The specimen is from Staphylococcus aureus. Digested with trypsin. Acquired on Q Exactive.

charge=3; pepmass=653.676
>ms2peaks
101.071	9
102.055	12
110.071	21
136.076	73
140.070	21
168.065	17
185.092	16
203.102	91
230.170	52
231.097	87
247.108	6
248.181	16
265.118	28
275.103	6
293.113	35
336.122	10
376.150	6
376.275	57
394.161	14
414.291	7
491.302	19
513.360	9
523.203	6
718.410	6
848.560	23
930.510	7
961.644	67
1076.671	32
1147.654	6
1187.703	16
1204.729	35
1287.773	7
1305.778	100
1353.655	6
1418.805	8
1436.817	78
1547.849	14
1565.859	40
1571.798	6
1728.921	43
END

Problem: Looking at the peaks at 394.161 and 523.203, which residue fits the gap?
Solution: The gap amounts to 129.042; the matching residue is glutamate (E) at residue mass 129.043.

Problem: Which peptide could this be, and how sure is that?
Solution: TEYEMTQDLK[+229.1629]DK[+229.1629]
Confidence in the match: very strong, 99%

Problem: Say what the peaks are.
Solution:
y1: 376.275
y2: 491.302
y3: 848.560
y4: 961.644
y5: 1076.671
y6: 1204.729
y7: 1305.778
y8: 1436.817
y9: 1565.859
y10: 1728.921
b2: 231.097
b3: 394.161
b4: 523.203
y6-NH3: 1187.703
y7-H2O: 1287.773
y8-H2O: 1418.805
y9-H2O: 1547.849
b3-H2O: 376.150
a2: 203.102
int(EY-CO): 265.118
int(EY-H2O): 275.103
int(EY): 293.113
imm(Q): 101.071
imm(E): 102.055
imm(Y): 136.076
cleaved tag: 230.170

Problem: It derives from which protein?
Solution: CTP synthase (pyrG, P65923), residues 213 to 224.

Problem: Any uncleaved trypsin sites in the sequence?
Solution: Missed after K10; count 1.